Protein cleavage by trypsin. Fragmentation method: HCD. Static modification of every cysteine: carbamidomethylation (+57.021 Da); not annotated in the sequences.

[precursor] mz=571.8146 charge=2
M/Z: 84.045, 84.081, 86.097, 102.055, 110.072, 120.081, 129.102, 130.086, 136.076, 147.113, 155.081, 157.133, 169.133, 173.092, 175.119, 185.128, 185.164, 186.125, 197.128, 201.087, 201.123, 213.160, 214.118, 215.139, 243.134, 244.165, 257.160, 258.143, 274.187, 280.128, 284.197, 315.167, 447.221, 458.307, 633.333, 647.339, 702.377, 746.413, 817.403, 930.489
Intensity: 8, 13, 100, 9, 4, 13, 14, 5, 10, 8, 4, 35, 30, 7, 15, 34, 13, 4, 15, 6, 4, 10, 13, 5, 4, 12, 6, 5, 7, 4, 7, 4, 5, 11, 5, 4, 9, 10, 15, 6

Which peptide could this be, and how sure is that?
EAPVIGAFNPK
P(correct): 99%

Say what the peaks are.
147.11: y1
244.17: y2
633.33: y6
746.41: y7
201.09: b2
129.10: y1-18
130.09: y1-17
280.13: b3-18
102.06: a1
173.09: a2
84.05: imm E-18
84.08: imm K-17
86.10: imm L/I
120.08: imm F

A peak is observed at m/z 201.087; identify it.
Peak at m/z 201.087, assigned b2: the first 2 residues (EA), charge 1+.

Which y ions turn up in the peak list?
y1, y2, y6 and y7.

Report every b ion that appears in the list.
b2.